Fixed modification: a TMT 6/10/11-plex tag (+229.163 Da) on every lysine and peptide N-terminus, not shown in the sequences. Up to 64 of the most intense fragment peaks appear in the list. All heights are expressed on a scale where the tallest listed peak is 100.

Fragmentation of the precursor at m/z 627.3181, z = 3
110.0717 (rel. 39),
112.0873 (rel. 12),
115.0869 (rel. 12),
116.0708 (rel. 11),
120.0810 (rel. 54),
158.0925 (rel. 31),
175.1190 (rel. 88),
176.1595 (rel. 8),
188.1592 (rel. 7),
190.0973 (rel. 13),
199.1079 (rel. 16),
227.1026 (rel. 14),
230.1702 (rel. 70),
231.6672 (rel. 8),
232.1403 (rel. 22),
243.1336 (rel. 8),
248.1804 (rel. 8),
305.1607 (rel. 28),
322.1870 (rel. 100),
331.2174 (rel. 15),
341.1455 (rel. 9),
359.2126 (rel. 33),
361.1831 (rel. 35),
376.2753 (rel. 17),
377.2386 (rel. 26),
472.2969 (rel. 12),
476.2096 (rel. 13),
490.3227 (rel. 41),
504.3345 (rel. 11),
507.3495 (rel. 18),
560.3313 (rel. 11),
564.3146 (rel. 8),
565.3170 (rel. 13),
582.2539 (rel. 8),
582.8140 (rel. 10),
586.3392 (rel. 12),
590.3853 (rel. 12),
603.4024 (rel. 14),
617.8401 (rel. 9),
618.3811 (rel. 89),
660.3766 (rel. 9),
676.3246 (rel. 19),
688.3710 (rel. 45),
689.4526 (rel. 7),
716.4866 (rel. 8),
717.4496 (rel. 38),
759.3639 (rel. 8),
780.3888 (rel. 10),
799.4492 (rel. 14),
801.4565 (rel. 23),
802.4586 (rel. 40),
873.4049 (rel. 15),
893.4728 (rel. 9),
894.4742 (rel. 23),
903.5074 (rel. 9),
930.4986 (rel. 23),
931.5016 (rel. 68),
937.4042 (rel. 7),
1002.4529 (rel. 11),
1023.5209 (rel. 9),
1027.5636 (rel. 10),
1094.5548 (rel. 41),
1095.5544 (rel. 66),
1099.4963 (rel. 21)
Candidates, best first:
1) FIQVPENM(ox)SIDEGR, 99%
Mods: oxidation on M8; Precursor error: -1.3 ppm; Intensity explained: 42%; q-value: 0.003; Protein match: Myotilin (MYOT, A0A9L0SLA5); Protein positions: 562-575; Organism: Equus caballus; Neutral mass: 1878.932 Da
Peak annotations: 112.0873 imm R-NH3 | 120.0810 imm F | 158.0925 y1-NH3 | 175.1190 y1 | 230.1702 intact tag | 232.1403 y2 | 341.1455 internal PEN | 361.1831 y3 | 377.2386 b1 | 476.2096 y4 | 490.3227 b2 | 582.2539 y10 2+ | 590.3853 a3 | 618.3811 b3 | 676.3246 y6 | 689.4526 a4 | 717.4496 b4 | 759.3639 y7-CH4SO | 873.4049 y8-CH4SO | 937.4042 y8 | 1002.4529 y9-CH4SO | 1099.4963 y10-CH4SO
Probable second peptide in the scan: ELSELEFR, charge 2, m/z 626.34; its peaks: 322.1870 y2 | 472.2969 b2 | 564.3146 y4 | 688.3710 b4 | 780.3888 y6 | 801.4565 b5 | 893.4728 y7 | 930.4986 b6

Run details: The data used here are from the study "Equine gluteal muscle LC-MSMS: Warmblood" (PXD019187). Organism of origin: Equus caballus. Sample conditions: strain: Warmblood; material: gluteus medius muscle; mixed groups: myofibrillar myopathy and control horses in one TMT10 set; extract: RIPA buffer protein extract, tryptic peptides. Digested with trypsin. Acquisition was done on Q Exactive HF.